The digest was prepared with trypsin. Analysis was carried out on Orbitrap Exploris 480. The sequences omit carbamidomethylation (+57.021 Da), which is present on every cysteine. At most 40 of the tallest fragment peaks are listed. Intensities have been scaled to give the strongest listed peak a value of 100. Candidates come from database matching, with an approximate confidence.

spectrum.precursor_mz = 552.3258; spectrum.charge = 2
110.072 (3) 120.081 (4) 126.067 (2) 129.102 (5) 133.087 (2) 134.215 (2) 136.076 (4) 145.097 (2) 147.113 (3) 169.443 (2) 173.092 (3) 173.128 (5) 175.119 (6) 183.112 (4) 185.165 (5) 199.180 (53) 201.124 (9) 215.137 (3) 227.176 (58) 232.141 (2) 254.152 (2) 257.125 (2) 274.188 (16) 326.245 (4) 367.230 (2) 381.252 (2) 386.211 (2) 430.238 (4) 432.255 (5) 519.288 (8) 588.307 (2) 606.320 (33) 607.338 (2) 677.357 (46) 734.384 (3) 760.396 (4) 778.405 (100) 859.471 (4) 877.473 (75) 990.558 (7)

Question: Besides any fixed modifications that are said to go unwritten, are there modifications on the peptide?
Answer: No, none.

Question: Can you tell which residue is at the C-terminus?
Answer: Arginine [R].

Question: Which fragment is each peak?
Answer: y8+ 778.405, y9+ 877.473, b2+ 227.176, a2+ 199.180, y7+ 677.357, y6+ 606.320, VT internal 201.124, y5+ 519.288, y10+ 990.558, y1+ 175.119, VT-CO internal 173.128, y4+ 432.255, y8-H2O+ 760.396, y9-H2O+ 859.471, VT-H2O internal 183.112, y9-H2O++ 430.238, b3+ 326.245, TA internal 173.092, y2+ 232.141, y6-H2O+ 588.307, TA-CO internal 145.097

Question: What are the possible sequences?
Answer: LLVTASSSIGR [0.99]

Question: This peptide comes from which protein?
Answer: Peroxisomal long-chain fatty acid import protein 1 (PXA2, P34230), residues 412 to 422.